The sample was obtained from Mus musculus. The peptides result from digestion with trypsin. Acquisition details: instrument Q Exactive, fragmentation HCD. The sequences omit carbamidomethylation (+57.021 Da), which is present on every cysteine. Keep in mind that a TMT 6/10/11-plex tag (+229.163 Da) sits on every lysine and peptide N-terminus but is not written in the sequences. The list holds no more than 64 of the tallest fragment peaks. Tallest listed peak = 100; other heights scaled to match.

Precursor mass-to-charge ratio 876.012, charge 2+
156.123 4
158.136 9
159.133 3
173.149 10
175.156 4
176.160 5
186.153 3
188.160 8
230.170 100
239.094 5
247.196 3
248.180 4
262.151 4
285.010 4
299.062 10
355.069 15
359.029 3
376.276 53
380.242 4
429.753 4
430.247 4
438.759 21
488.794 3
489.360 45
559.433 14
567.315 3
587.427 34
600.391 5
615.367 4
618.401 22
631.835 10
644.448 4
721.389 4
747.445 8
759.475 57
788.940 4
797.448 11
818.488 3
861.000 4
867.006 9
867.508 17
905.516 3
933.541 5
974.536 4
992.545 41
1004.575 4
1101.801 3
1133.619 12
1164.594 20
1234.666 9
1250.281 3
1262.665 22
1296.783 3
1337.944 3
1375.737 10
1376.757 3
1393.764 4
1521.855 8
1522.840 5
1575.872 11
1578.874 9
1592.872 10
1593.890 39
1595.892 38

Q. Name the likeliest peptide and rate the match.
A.
1. KGDSSAEELK (very strong)

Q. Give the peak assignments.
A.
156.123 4 n/a
158.136 9 n/a
159.133 3 n/a
173.149 10 n/a
175.156 4 n/a
176.160 5 n/a
186.153 3 n/a
188.160 8 n/a
230.170 100 intact tag
239.094 5 n/a
247.196 3 n/a
248.180 4 n/a
262.151 4 n/a
285.010 4 n/a
299.062 10 n/a
355.069 15 n/a
359.029 3 n/a
376.276 53 y1
380.242 4 n/a
429.753 4 n/a
430.247 4 n/a
438.759 21 n/a
488.794 3 n/a
489.360 45 y2
559.433 14 a1
567.315 3 b7++
587.427 34 b1
600.391 5 y3-H2O
615.367 4 n/a
618.401 22 y3
631.835 10 b8++
644.448 4 b2
721.389 4 n/a
747.445 8 y4
759.475 57 b3
788.940 4 n/a
797.448 11 n/a
818.488 3 y5
861.000 4 n/a
867.006 9 parent-H2O++
867.508 17 parent-H2O++ 13C
905.516 3 y6
933.541 5 b5
974.536 4 y7-H2O
992.545 41 y7
1004.575 4 b6
1101.801 3 n/a
1133.619 12 b7
1164.594 20 y9
1234.666 9 a8
1250.281 3 n/a
1262.665 22 b8
1296.783 3 n/a
1337.944 3 n/a
1375.737 10 b9
1376.757 3 n/a
1393.764 4 n/a
1521.855 8 n/a
1522.840 5 n/a
1575.872 11 n/a
1578.874 9 n/a
1592.872 10 n/a
1593.890 39 n/a
1595.892 38 n/a